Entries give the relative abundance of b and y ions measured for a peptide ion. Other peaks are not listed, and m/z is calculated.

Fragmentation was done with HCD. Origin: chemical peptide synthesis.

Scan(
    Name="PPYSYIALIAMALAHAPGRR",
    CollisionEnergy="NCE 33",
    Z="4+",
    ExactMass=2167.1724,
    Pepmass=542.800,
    mass=[130.085, 175.119, 382.717, 439.259, 474.778, 540.298, 575.817, 608.271, 632.359, 688.901, 721.356, 724.419, 792.393, 905.477],
    ab=[5, 13, 6, 11, 25, 43, 100, 9, 37, 12, 17, 11, 39, 27],
    annotation=["y3+++", "y1", "y7++", "y8++", "y9++", "y10++", "y11++", "b5", "y12++", "y13++", "b6", "y14++", "b7", "b8"]
)

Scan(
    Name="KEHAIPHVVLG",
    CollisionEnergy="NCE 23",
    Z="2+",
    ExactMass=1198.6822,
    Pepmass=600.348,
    mass=[189.123, 258.145, 288.192, 387.260, 395.204, 407.222, 456.756, 466.241, 471.780, 506.290, 524.319, 536.301, 562.832, 579.325, 621.372, 734.456, 805.493, 813.437, 912.505, 942.552, 1011.573, 1071.595],
    ab=[4, 2, 5, 1, 3, 14, 52, 4, 7, 100, 1, 4, 61, 26, 23, 2, 2, 5, 8, 2, 2, 1],
    annotation=["y2", "b2", "y3", "y4", "b3", "b7++", "b8++", "b4", "y9++", "b9++", "y5", "y10++", "b10++", "b5", "y6", "y7", "y8", "b7", "b8", "y9", "b9", "y10"]
)

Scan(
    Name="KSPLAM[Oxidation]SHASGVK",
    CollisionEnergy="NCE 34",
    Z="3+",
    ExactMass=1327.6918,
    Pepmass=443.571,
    mass=[147.113, 157.097, 216.134, 246.181, 303.203, 390.235, 416.703, 452.221, 461.272, 470.239, 497.308, 508.763, 513.755, 542.266, 557.290, 598.331, 600.806, 685.363, 832.398, 903.435, 939.472, 1016.519],
    ab=[100, 27, 33, 14, 7, 36, 7, 46, 41, 25, 7, 38, 4, 7, 75, 34, 21, 42, 25, 64, 12, 21],
    annotation=["y1", "b3++", "b2", "y2", "y3", "y4", "y8++", "y9++", "y5", "b9++", "b5", "y10++", "b10++", "b11++", "y11++", "y6", "y12++", "y7", "y8", "y9", "b9", "y10"]
)

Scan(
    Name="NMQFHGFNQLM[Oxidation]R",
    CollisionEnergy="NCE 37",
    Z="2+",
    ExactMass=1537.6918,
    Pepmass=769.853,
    mass=[175.119, 246.091, 374.149, 509.748, 521.218, 658.277, 677.340, 715.298, 862.366, 881.430, 1018.489],
    ab=[45, 65, 100, 10, 15, 11, 9, 8, 6, 34, 14],
    annotation=["y1", "b2", "b3", "y8++", "b4", "b5", "y5", "b6", "b7", "y7", "y8"]
)

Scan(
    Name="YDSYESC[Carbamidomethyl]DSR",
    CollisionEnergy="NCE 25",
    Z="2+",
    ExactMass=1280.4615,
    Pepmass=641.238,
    mass=[175.119, 262.151, 279.098, 312.624, 366.130, 377.145, 377.178, 458.677, 502.193, 529.193, 537.209, 559.706, 624.241, 658.235, 745.268, 753.283, 905.298, 916.346, 1003.379, 1020.325, 1107.357, 1118.406],
    ab=[3, 27, 95, 1, 42, 2, 8, 4, 16, 5, 20, 2, 100, 10, 2, 100, 1, 41, 98, 4, 1, 27],
    annotation=["y1", "y2", "b2", "y5++", "b3", "y6++", "y3", "y7++", "y8++", "b4", "y4", "y9++", "y5", "b5", "b6", "y6", "b7", "y7", "y8", "b8", "b9", "y9"]
)

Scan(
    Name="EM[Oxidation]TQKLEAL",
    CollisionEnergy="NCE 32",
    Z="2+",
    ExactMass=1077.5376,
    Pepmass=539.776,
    mass=[132.102, 203.139, 277.085, 332.182, 374.189, 378.133, 506.192, 573.361, 634.286, 701.419, 747.371, 802.467, 876.413],
    ab=[100, 80, 15, 3, 2, 2, 5, 27, 3, 11, 9, 23, 20],
    annotation=["y1", "y2", "b2", "y3", "b6++", "b3", "b4", "y5", "b5", "y6", "b6", "y7", "b7"]
)

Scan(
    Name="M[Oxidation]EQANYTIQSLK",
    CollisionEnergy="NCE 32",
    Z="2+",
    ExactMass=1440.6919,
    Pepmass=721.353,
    mass=[147.113, 260.197, 277.085, 347.229, 405.144, 475.287, 588.372, 689.419, 852.483, 966.525, 1037.563, 1165.621],
    ab=[100, 22, 64, 47, 70, 64, 30, 52, 53, 88, 96, 36],
    annotation=["y1", "y2", "b2", "y3", "b3", "y4", "y5", "y6", "y7", "y8", "y9", "y10"]
)

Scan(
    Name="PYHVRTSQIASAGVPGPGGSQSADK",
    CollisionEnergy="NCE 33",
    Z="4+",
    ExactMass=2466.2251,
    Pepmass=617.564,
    mass=[147.113, 261.123, 262.140, 333.177, 398.182, 420.209, 423.701, 452.212, 485.249, 497.251, 500.738, 541.791, 548.267, 577.309, 611.652, 620.825, 635.299, 653.352, 656.344, 684.855, 692.321, 693.336, 734.389, 749.342, 774.380, 841.432, 846.395, 903.417, 969.490, 1000.469, 1082.574, 1153.611, 1368.702],
    ab=[11, 4, 4, 3, 5, 5, 81, 15, 23, 2, 100, 24, 2, 40, 2, 31, 7, 2, 11, 96, 11, 5, 11, 27, 3, 3, 27, 35, 6, 18, 4, 4, 10],
    annotation=["y1", "b2", "y2", "y3", "b3", "y4", "y9++", "y10++", "b8++", "b4", "y11++", "b9++", "y5", "b10++", "b19+++", "b11++", "y6", "b5", "b12++", "b13++", "y7", "y16++", "b14++", "y8", "b24+++", "b7", "y9", "y10", "b8", "y11", "b9", "b10", "b13"]
)

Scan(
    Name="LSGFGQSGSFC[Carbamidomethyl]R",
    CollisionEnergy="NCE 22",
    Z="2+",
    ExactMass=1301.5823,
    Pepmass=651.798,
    mass=[175.119, 201.123, 258.145, 335.150, 405.213, 421.185, 449.695, 462.235, 482.218, 523.230, 551.740, 569.250, 590.293, 595.256, 626.271, 677.325, 713.304, 734.347, 821.379, 841.362, 898.384, 968.447, 1045.452, 1102.474, 1128.478, 1189.505],
    ab=[10, 24, 13, 13, 24, 3, 7, 10, 15, 21, 99, 15, 23, 72, 58, 11, 100, 3, 3, 28, 97, 2, 13, 30, 3, 11],
    annotation=["y1", "b2", "b3", "y2", "b4", "y7++", "y8++", "b5", "y3", "y9++", "y10++", "y4", "b6", "y11++", "y5", "b7", "y6", "b8", "b9", "y7", "y8", "b10", "y9", "y10", "b11", "y11"]
)

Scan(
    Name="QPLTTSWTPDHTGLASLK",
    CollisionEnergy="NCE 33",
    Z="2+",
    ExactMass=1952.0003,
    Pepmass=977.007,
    mass=[147.113, 260.197, 339.203, 347.229, 418.266, 440.250, 519.783, 531.350, 570.306, 588.372, 689.419, 706.862, 757.386, 807.910, 826.478, 903.955, 912.978, 941.505, 1038.558, 1139.605, 1325.685, 1412.717, 1513.765, 1614.812],
    ab=[15, 9, 13, 12, 18, 2, 3, 3, 2, 21, 17, 4, 4, 8, 39, 3, 3, 4, 100, 39, 19, 26, 11, 3],
    annotation=["y1", "y2", "b3", "y3", "y4", "b4", "y10++", "y5", "y11++", "y6", "y7", "y13++", "y14++", "y15++", "y8", "b17++", "y17++", "y9", "y10", "y11", "y12", "y13", "y14", "y15"]
)